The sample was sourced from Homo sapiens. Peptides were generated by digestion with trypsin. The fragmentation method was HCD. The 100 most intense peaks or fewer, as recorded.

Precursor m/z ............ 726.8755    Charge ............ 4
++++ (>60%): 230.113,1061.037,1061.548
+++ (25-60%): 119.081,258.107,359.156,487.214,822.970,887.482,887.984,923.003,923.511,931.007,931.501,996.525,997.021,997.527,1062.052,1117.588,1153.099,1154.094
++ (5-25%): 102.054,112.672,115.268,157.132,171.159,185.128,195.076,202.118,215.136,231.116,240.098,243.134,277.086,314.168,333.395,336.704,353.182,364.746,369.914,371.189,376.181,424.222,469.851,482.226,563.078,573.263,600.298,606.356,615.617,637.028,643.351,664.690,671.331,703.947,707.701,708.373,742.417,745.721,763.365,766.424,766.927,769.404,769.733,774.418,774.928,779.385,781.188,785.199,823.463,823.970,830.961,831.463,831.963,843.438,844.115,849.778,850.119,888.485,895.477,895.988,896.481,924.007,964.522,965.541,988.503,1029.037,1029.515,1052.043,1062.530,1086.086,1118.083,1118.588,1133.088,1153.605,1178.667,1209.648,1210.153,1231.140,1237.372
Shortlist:
- TQEQLALEMAELTARISQLEM(ox)ARQK (confidence 85%)
- TQEQLALEM(ox)AELTARISQLEMARQK (confidence 10%)
Same sequence; the site is what is uncertain.
Modified residues: oxidation on M21
Cleavages seen: 12 of 24
From protein: Moesin (MSN, P26038)
Precursor neutral mass: 2903.473 Da
Order not fixed by the main ion series: T1-Q2, T13-R15, I16-K25
Annotated peaks under the best match:
mz,ion
102.054,imm(E)
157.132,int LA-CO
185.128,int LA
202.118,a2
230.113,b2
231.116,b2 M+1
240.098,int QE-H2O
243.134,int LE
258.107,int QE
277.086,int EM(ox)
353.182,int EQL-H2O
359.156,b3
371.189,int EQL
487.214,b4
600.298,b5
664.690,y17+++
671.331,b6
707.701,y18+++
742.417,y13-CH4SO++
766.424,b7-H2O
774.418,y13++
830.961,y14++
831.463,y14++ M+1
831.963,y14++ M+2
843.438,b15++
895.477,y15++
931.007,y16++
931.501,y16++ M+1
964.522,y17-CH4SO++
996.525,y17++
997.021,y17++ M+1
997.527,y17++ M+2
1029.037,y18-CH4SO++
1052.043,y18-H2O++
1061.037,y18++
1061.548,y18++ M+1
1062.052,y18++ M+2
1117.588,y19++
1118.083,y19++ M+1
1118.588,y19++ M+2
1153.099,y20++
1153.605,y20++ M+1
1209.648,y21++
1210.153,y21++ M+1